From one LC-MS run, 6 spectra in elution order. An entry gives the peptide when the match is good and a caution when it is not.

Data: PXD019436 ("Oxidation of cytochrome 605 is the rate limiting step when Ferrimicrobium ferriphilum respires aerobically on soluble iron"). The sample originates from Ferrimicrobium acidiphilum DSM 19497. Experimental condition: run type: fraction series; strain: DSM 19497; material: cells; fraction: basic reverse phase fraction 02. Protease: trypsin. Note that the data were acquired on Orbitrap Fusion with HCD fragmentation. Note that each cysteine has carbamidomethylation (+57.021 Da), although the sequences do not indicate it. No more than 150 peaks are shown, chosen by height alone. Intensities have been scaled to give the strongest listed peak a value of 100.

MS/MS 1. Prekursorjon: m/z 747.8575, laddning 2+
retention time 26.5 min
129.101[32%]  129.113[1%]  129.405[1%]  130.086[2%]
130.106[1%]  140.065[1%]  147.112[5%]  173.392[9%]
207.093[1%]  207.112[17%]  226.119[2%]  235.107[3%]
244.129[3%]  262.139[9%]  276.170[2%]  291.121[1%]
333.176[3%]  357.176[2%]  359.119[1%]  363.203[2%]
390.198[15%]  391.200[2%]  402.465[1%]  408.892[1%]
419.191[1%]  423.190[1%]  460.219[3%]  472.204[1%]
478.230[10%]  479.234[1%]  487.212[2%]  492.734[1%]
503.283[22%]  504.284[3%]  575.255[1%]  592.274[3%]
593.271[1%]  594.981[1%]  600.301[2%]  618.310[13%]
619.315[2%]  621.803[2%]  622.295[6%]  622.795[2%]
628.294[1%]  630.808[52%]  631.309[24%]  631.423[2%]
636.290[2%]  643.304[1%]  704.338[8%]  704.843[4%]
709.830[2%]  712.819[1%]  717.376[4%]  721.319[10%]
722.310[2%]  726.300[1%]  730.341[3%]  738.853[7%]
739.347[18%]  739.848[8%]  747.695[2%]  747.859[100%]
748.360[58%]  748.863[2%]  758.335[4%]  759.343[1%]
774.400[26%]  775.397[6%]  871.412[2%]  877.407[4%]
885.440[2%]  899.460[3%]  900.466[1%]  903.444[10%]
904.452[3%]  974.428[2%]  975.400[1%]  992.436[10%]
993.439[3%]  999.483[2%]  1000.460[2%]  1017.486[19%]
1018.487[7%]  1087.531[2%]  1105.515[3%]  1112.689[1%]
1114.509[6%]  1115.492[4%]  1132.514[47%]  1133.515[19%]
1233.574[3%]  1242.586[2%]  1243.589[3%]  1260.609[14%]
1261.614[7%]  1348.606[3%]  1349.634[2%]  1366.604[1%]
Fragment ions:
y1-H2O 129.101
y1-NH3 130.086
y1 147.112
a2 207.112
b2 235.107
y2-H2O 244.129
y2 262.139
int. FK 276.170
y3 333.176
int. DLGA 357.176
int. DNE 359.119
b3 363.203
y4 390.198
int. FKD 391.200
b4-H2O 460.219
b4 478.230
b4 isotope 479.234
int. KDNE 487.212
y5 503.283
y5 isotope 504.284
b5 592.274
y6-H2O 600.301
y6 618.310
y6 isotope 619.315
y12-H2O++ 621.803
y12-NH3++ 622.295
y12-NH3++ isotope 622.795
y12++ 630.808
y12++ isotope 631.309
y13++ 704.338
y13++ isotope 704.843
y7 717.376
b6 721.319
precursor-H2O++ 738.853
precursor-NH3++ 739.347
precursor-NH3++ isotope 739.848
precursor++ 747.859
precursor++ isotope 748.360
precursor++ 2nd isotope 748.863
y8 774.400
y8 isotope 775.397
b8 877.407
y9-H2O 885.440
y9 903.444
y9 isotope 904.452
b9-H2O 974.428
b9-NH3 975.400
b9 992.436
b9 isotope 993.439
y10-H2O 999.483
y10-NH3 1000.460
y10 1017.486
y10 isotope 1018.487
b10 1105.515
y11-H2O 1114.509
y11-NH3 1115.492
y11 1132.514
y11 isotope 1133.515
b12 1233.574
y12-H2O 1242.586
y12-NH3 1243.589
y12 1260.609
y12 isotope 1261.614
b13 1348.606
Proposed sequence: SFKDNEGVDLGADK
Est. probability: 0.99
Other possibilities: none in contention
Formula: C63H99N17O25
Cleavages seen: 13 of 13
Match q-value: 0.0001
Stretches of unproven order: none

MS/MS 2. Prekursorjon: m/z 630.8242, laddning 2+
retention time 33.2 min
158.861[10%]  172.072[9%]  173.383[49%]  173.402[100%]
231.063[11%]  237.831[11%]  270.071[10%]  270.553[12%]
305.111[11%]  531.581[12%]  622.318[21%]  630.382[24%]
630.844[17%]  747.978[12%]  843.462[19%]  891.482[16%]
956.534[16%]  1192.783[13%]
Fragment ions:
y2-NH3 231.063
y3 305.111
precursor-NH3++ 622.318
b7 843.462
b8 956.534
Proposed sequence: IKHVMSFIGND
Est. probability: 0.60
Other possibilities: none in contention

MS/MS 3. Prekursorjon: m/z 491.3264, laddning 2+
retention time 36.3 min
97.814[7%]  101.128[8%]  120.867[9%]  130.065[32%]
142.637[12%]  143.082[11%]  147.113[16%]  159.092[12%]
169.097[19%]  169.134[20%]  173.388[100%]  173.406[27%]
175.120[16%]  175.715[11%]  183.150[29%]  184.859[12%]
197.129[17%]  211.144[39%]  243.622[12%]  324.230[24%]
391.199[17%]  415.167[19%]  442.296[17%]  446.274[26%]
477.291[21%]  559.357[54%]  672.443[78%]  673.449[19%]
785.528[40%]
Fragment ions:
a2 169.134
y1 175.120
b2 197.129
int. PII 324.230
y4 446.274
y5 559.357
y6 672.443
y6 isotope 673.449
y7 785.528
Proposed sequence: VPIIIVTAR
Est. probability: 0.99
Other possibilities: none in contention
Formula: C46H84N12O11
Cleavages seen: 5 of 8
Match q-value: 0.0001
Stretches of unproven order: V1-P2, V6-A8

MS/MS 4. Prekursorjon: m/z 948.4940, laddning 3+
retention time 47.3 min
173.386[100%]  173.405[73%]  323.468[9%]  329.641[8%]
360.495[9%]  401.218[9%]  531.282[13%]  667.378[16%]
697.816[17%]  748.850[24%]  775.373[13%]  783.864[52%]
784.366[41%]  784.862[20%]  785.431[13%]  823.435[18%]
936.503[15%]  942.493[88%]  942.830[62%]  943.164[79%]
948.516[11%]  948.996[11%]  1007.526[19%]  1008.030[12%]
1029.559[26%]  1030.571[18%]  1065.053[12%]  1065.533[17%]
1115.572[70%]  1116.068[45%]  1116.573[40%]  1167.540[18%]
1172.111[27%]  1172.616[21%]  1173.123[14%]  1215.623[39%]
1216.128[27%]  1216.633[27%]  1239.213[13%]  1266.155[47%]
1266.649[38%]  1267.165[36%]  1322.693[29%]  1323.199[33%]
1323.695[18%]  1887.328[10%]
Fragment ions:
y14++ 785.431
precursor-H2O+++ 942.493
precursor-H2O+++ isotope 942.830
precursor-H2O+++ 2nd isotope 943.164
y18++ 1007.526
y18++ isotope 1008.030
y19++ 1065.053
y20++ 1115.572
y20++ isotope 1116.068
y20++ 2nd isotope 1116.573
y21++ 1172.111
y21++ isotope 1172.616
y21++ 2nd isotope 1173.123
y22++ 1215.623
y22++ isotope 1216.128
y22++ 2nd isotope 1216.633
y23++ 1266.155
y23++ isotope 1266.649
y24++ 1322.693
y24++ isotope 1323.199
y24++ 2nd isotope 1323.695
Proposed sequence: QALTSITDSELDALGWTPIGQAPFRR
Est. probability: 0.90
Other possibilities: none in contention
Formula: C126H199N35O40
Cleavages seen: 8 of 25
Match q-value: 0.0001
Stretches of unproven order: Q1-A2, S9-D12, A13-R26

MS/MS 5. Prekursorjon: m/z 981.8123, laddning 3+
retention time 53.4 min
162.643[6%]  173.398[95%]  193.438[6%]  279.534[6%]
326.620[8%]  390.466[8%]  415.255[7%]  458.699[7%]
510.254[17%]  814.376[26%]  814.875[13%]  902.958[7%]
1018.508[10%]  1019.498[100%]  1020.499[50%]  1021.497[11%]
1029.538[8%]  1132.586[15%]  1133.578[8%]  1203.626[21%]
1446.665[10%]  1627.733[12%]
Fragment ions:
y8++ 510.254
y8 1019.498
y8 isotope 1020.499
y8 2nd isotope 1021.497
y9 1132.586
y10 1203.626
b14 1627.733
Proposed sequence: YFSENPLYDEIGQAIAIPEWTYPAR
Est. probability: 0.60
Other possibilities: none in contention

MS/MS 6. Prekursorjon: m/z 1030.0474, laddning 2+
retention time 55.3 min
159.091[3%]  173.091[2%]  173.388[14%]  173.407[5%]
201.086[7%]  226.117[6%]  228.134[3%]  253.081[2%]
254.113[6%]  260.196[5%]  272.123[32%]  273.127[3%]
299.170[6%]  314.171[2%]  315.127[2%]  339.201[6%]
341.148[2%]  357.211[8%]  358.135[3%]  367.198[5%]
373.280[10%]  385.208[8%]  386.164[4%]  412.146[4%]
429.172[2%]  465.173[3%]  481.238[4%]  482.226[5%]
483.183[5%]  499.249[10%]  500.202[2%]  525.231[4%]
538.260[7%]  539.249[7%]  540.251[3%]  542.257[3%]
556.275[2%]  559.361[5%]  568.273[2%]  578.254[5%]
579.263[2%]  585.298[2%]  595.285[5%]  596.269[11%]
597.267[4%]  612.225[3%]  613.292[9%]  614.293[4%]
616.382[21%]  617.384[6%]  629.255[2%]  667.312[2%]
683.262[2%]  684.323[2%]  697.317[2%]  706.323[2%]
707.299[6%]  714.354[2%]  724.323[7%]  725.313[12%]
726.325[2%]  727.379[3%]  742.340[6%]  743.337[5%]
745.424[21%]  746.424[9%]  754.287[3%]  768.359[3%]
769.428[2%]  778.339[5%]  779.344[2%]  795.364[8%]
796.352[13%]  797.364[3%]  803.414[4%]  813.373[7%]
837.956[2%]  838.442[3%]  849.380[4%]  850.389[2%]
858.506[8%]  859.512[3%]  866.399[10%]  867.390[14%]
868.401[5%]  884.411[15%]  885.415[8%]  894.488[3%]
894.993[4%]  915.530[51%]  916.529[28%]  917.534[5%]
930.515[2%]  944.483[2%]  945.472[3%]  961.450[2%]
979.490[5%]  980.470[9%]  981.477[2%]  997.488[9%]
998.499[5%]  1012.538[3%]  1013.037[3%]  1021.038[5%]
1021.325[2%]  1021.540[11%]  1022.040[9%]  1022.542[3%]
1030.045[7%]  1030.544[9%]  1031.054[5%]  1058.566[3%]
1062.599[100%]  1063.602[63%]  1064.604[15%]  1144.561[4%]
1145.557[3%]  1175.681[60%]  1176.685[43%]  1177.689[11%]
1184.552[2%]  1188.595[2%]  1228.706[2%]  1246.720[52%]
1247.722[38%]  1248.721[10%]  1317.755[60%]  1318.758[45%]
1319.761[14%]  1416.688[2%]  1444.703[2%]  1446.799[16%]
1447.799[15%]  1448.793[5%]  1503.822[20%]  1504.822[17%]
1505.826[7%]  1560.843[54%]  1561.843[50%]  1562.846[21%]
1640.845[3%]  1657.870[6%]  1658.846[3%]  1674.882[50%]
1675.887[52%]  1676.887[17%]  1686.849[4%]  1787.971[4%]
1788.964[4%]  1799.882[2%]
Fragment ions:
imm. W 159.091
a2 173.091
b2 201.086
int. LN 228.134
b3-H2O 254.113
y2 260.196
b3 272.123
b3 isotope 273.127
int. ALN 299.170
int. GGEA 315.127
a4 357.211
int. NGGE 358.135
b4-H2O 367.198
y3 373.280
b4 385.208
b5-H2O 481.238
b5-NH3 482.226
b5 499.249
b6-H2O 538.260
b6-NH3 539.249
b6-NH3 isotope 540.251
b6 556.275
y4 559.361
a7 585.298
b7-H2O 595.285
b7-NH3 596.269
b7 613.292
b7 isotope 614.293
y5 616.382
y5 isotope 617.384
b8-H2O 724.323
b8-NH3 725.313
b8 742.340
b8 isotope 743.337
y6 745.424
y6 isotope 746.424
b9-H2O 795.364
b9-NH3 796.352
b9 813.373
y7 858.506
y7 isotope 859.512
b10-H2O 866.399
b10-NH3 867.390
b10-NH3 isotope 868.401
b10 884.411
b10 isotope 885.415
y17++ 894.488
y17++ isotope 894.993
y8 915.530
y8 isotope 916.529
y8 2nd isotope 917.534
b11-H2O 979.490
b11-NH3 980.470
b11-NH3 isotope 981.477
b11 997.488
b11 isotope 998.499
precursor-H2O++ 1021.038
precursor-NH3++ 1021.540
precursor-NH3++ isotope 1022.040
precursor-NH3++ 2nd isotope 1022.542
precursor++ 1030.045
precursor++ isotope 1030.544
precursor++ 2nd isotope 1031.054
y9 1062.599
y9 isotope 1063.602
y9 2nd isotope 1064.604
b12 1144.561
b12 isotope 1145.557
y10 1175.681
y10 isotope 1176.685
y10 2nd isotope 1177.689
b13-NH3 1184.552
y11-H2O 1228.706
y11 1246.720
y11 isotope 1247.722
y11 2nd isotope 1248.721
y12 1317.755
y12 isotope 1318.758
y12 2nd isotope 1319.761
y13 1446.799
y13 isotope 1447.799
y13 2nd isotope 1448.793
y14 1503.822
y14 isotope 1504.822
y14 2nd isotope 1505.826
y15 1560.843
y15 isotope 1561.843
y15 2nd isotope 1562.846
y16-NH3 1657.870
y16 1674.882
y16 isotope 1675.887
y16 2nd isotope 1676.887
y17 1787.971
y17 isotope 1788.964
b18 1799.882
Proposed sequence: EAALNGGEAAIFGLEGWLLK
Est. probability: 0.99
Other possibilities: none in contention
Formula: C95H147N23O28
Cleavages seen: 17 of 19
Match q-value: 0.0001
Stretches of unproven order: E1-A2, L19-K20